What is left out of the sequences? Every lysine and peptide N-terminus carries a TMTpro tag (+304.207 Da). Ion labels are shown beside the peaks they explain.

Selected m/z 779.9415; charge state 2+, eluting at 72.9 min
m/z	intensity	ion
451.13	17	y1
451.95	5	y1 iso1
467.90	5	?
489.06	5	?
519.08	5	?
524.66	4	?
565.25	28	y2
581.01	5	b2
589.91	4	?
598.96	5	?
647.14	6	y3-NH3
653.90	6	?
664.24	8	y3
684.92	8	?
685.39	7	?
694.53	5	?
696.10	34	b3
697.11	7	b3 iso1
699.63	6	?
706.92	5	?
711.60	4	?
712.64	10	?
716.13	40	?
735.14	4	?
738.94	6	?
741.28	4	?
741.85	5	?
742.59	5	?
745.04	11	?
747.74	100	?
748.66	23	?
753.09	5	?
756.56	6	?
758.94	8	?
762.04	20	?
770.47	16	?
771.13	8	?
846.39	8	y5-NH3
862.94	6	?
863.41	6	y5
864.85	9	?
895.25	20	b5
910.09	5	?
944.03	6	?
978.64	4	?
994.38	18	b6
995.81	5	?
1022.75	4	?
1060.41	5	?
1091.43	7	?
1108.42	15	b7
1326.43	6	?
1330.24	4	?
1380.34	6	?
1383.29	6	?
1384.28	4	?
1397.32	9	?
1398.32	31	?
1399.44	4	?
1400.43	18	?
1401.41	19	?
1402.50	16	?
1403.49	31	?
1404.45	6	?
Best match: M[Dioxidation]LDQAVNK - high, 90%
Elemental formula: C54[13C]14H117N13[15N]4O21S; Monoisotopic mass: 1557.8682 Da; Precursor mass error: +0.2 ppm; Matched intensity: 24%; Bonds covered: 5 of 7; Residues whose order the peaks leave open: M1-L2, Q4-A5

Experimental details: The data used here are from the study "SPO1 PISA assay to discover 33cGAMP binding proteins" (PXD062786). This sample is of Bacillus phage SPO1 origin. Conditions of this sample: material: phage-infected cell lysate; extract: soluble protein after heat treatment (PISA); multiplexed conditions: buffer control, 3′3′-cGAMP 200 µM, 3′3′-cGG 200 µM; heat gradient 48–58 °C. The proteins underwent trypsin digestion. Instrument: Orbitrap Eclipse; fragmentation: CID. The fragment scans are low resolution (about ±0.5 m/z).